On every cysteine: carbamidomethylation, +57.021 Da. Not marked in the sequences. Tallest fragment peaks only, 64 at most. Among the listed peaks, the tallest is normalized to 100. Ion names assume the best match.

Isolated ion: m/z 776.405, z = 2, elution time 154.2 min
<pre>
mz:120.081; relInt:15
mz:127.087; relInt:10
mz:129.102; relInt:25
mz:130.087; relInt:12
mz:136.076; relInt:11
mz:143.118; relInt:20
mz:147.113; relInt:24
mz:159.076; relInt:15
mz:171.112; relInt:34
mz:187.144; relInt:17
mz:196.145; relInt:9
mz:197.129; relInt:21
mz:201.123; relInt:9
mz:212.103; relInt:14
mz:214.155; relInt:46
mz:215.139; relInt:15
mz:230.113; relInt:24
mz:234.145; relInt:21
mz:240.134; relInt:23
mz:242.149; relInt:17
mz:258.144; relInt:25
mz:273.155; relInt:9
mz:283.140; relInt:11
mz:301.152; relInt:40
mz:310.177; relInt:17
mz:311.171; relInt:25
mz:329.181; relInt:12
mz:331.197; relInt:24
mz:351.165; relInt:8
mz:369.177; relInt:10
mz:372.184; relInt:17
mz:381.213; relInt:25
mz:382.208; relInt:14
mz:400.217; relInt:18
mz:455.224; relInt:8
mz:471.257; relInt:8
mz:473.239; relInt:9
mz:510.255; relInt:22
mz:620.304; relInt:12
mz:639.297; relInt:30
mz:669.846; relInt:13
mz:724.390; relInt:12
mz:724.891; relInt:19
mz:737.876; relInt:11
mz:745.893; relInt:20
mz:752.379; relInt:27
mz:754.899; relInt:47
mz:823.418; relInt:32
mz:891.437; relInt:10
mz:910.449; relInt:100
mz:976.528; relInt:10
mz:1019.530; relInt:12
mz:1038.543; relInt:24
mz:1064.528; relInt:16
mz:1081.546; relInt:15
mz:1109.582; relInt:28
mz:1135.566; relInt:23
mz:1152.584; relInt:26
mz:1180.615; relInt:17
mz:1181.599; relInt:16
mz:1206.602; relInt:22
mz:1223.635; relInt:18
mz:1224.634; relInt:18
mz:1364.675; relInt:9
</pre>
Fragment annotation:
y1+ +K	147.113
y2+ +S	234.145
y3+ +F	381.213
y4+ +E	510.255
y5+ +E	639.297
y6+ +L	752.379
y7+ +A	823.418
y8+ +S	910.449
y9+ +K(carb)	1081.546
y10+ +A	1152.584
y11+ +A	1223.635
b2+ +VA	171.112
b3+ +S	258.144
b4+ +A	329.181
b5+ +A	400.217
b6+ +A	471.257
y1-H2O+	129.102
y1-NH3+	130.087
y9-NH3+	1064.528
y10-NH3+	1135.566
y11-NH3+	1206.602
y13-NH3+	1364.675
b3-H2O+	240.134
b4-H2O+	311.171
b5-H2O+	382.208
a2+	143.118
internal-AS	159.076
internal-ASA-H2O	212.103
internal-ASA	230.113
internal-ASAA	301.152
Imm-F	120.081
y11+ iso1	1224.634
ID: VASAAAK(carb)SALEEFSK
Est. probability: 0.85
Alternatives: (carb)-VASAAAKSALEEFSK (prob. 0.15)
The peaks do not settle the modification site.
Modified residues: carbamylation on K7; Chemical formula: C67H110N18O24; Calculated mass: 1550.7940 Da; Matched intensity: 59%; Cleavages seen: 13 of 14; Protein: SWI/SNF complex subunit SMARCC2 (SMARCC2, Q8TAQ2); Species: Homo sapiens; Observed mass: 1550.795 Da

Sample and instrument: Sample: Homo sapiens. Sample conditions: strain: LoVo. Protein digestion was performed with trypsin. Fragmentation | HCD.